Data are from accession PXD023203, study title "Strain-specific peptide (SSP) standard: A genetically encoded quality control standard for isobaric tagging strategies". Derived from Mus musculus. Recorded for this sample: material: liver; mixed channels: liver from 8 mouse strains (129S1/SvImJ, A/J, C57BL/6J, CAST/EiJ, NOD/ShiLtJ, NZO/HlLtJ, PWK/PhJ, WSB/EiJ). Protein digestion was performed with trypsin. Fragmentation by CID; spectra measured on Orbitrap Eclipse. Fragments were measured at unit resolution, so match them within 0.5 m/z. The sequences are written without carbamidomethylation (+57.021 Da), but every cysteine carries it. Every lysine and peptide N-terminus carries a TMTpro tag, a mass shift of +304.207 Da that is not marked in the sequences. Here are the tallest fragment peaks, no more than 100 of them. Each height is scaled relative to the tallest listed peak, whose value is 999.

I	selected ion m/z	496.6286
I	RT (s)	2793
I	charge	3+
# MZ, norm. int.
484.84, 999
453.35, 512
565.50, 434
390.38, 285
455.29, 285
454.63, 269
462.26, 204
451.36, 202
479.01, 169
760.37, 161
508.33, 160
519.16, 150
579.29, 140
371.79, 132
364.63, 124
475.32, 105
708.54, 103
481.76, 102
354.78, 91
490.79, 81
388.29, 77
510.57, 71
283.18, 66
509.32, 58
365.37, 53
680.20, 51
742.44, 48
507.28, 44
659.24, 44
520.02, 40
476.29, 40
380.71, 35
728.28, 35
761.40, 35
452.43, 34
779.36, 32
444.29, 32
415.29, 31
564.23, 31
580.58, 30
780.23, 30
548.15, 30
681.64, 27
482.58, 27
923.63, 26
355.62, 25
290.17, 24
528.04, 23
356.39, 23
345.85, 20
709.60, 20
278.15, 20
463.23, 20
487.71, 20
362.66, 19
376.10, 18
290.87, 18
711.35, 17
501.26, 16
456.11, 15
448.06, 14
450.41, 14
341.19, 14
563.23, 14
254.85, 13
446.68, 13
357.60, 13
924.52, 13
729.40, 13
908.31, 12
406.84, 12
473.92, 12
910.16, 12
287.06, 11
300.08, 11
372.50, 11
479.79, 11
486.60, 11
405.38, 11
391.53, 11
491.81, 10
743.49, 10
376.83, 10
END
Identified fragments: 451.36: y1 | 565.50: y2 | 364.63: y3^2+ | 415.29: y4^2+ | 507.28: y6^2+ | 475.32: b2 | 760.37: b5 | 380.71: b5^2+ | 923.63: b6 | 462.26: b6^2+ | 519.16: b7^2+ | 742.44: b5-H2O | 371.79: b5-H2O^2+ | 453.35: b6-H2O^2+ | 490.79: p-H2O^3+ | 452.43: y1 isotope | 476.29: b2 isotope | 743.49: b5-H2O isotope | 761.40: b5 isotope | 924.52: b6 isotope
Suggested sequence: GLPSTYNK
Reliability: confident
PTMs: only the fixed ones; Formula: C55[13C]14H112N12[15N]4O19; Explained intensity: 38%; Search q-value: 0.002; Source protein: Argininosuccinate lyase (Asl, Q91YI0); Location: 316-323; Species: Mus musculus